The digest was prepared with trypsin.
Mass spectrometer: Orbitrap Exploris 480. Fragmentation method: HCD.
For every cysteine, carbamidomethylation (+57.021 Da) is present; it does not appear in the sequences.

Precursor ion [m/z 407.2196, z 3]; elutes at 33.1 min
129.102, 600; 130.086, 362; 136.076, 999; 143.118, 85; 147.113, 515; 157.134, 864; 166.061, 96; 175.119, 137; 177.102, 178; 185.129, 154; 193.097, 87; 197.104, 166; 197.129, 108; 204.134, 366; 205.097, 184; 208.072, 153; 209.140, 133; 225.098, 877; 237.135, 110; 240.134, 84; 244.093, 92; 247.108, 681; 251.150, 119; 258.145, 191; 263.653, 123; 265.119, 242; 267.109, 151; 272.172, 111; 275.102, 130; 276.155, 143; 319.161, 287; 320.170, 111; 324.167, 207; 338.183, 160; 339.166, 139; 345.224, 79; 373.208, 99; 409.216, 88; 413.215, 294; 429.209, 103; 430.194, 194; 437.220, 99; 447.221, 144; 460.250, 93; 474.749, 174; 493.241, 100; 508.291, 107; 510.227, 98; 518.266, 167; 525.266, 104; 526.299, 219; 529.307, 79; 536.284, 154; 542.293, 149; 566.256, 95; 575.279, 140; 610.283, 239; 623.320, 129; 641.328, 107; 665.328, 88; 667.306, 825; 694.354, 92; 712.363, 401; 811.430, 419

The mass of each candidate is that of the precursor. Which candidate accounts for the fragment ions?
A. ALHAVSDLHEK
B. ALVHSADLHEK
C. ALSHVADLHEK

C; ALSHVADLHEK. Matching the b and y ions to the spectrum gives 9 for A, 11 for B and 14 for C.

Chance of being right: 0.99
Peak labels:
  147.113 y1
  276.155 y2
  413.215 y3
  526.299 y4
  263.653 y4++
  641.328 y5
  712.363 y6
  811.430 y7
  474.749 y8++
  518.266 y9++
  185.129 b2
  409.216 b4
  508.291 b5
  694.354 b7
  129.102 y1-H2O
  130.086 y1-NH3
  258.145 y2-H2O
  623.320 y5-H2O
  157.134 a2
  320.170 int(LSH-H2O)
  324.167 int(SHV)
  338.183 int(LSH)
Likely co-fragmented peptide: FGYQDGK (2+), giving y2 204.134, b2 205.097, y3 319.161, y4 447.221, y5 610.283, y6 667.306